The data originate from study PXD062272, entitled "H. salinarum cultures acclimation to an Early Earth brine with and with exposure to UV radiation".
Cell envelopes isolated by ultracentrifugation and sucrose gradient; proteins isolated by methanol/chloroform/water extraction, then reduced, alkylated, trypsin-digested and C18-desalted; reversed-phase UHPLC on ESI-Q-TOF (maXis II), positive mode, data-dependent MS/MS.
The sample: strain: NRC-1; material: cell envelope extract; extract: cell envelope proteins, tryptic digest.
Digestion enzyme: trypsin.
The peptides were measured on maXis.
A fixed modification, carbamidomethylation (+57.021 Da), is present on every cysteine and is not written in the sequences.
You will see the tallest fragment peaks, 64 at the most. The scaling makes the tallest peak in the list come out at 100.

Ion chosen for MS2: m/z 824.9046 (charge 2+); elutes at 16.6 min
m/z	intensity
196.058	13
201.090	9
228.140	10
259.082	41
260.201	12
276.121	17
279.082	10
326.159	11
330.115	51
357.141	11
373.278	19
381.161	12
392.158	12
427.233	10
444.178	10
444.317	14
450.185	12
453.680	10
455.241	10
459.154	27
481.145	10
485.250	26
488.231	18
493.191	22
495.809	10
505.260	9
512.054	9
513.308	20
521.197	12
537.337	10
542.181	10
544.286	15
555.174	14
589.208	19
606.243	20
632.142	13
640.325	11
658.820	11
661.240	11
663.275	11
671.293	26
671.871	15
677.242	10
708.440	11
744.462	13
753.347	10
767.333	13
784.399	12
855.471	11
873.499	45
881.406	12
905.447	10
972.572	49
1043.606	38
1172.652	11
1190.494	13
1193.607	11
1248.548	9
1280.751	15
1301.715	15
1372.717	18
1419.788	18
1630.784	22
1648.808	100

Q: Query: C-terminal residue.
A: Lysine, symbol K.

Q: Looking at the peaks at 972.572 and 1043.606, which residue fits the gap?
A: The gap amounts to 71.034; the matching residue is alanine (A) at residue mass 71.037.

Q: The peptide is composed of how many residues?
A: 15 residues long.

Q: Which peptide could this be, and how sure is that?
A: EM(+15.99)AEEAVENVSAIIK 99%

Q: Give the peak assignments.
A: 260.201 [y2], 373.278 [y3], 444.317 [y4], 744.462 [y7], 873.499 [y8], 972.572 [y9], 1043.606 [y10], 1172.652 [y11], 1301.715 [y12], 1372.717 [y13], 677.242 [b6], 513.308 [y10-H2O^2], 330.115 [b3-H2O], 459.154 [b4-H2O], 1648.808 [p]

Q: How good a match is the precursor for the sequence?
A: The deviation from the calculated m/z of 824.9086 is -4.8 ppm.

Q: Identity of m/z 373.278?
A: The peak at m/z 373.278 belongs to y3, i.e. the last 3 residues (IIK), charge 1+.